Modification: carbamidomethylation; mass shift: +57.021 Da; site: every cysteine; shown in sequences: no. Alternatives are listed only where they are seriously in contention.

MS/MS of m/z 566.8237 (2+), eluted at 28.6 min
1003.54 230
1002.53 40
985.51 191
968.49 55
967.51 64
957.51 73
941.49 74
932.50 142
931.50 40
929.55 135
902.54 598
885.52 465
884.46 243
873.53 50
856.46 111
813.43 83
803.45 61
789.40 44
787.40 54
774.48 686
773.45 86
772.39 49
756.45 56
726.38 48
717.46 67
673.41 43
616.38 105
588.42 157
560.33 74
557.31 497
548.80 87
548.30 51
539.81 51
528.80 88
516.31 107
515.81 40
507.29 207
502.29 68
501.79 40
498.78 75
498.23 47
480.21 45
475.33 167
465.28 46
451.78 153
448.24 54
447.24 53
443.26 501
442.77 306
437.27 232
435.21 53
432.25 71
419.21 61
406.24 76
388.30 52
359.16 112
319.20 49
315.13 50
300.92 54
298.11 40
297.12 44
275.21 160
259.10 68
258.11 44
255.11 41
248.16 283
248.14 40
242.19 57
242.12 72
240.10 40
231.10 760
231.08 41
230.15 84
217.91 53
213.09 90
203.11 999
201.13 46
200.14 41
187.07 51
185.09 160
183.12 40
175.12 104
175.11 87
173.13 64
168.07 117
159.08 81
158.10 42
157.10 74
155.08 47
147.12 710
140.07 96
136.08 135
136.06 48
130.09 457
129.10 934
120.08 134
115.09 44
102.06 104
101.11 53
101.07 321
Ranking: {"TEQGELSLKK": "almost certain"}
Elemental formula: C48H85N13O18 | Calculated mass: 1131.6136 Da | Mass error: +17.0 ppm | Backbone bonds with an ion: 8 of 9 | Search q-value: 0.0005 | From protein: Biotin carboxyl carrier protein of acetyl-CoA carboxylase (accB, A0A1D2L755) | Taxon: Brochothrix thermosphacta | Measured neutral mass: 1131.633 Da | Stretches of unproven order: T1-E2
Explained peaks:
101.07	immonium Q
101.11	immonium K
102.06	immonium E
129.10	y1-H2O
130.09	y1-NH3
147.12	y1
159.08	internal GE-CO
173.13	internal LS-CO
183.12	internal LS-H2O
187.07	internal GE
201.13	internal LS
203.11	a2
213.09	b2-H2O
231.10	b2
240.10	internal EQ-H2O
242.19	internal LK
258.11	internal EQ
275.21	y2
297.12	internal EQG-H2O
315.13	internal EQG
359.16	b3
388.30	y3
442.77	y8-H2O++
443.26	y8-NH3++
451.78	y8++
475.33	y4
507.29	y9-H2O++
588.42	y5
717.46	y6
774.48	y7
885.52	y8-NH3
902.54	y8
Looks chimeric with: KAEELITNGR, charge 2, m/z 565.82; its peaks: y1 175.12, b2 200.14, y4 447.24, y6 673.41, y8 931.50, y9 1002.53

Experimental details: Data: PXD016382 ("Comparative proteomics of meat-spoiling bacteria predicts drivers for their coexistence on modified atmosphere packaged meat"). Sample details: material: bacterial cells; medium: meat simulation medium; time: exponential growth phase. The proteins were cleaved with trypsin. Run on Q Exactive HF-X, fragmented with HCD.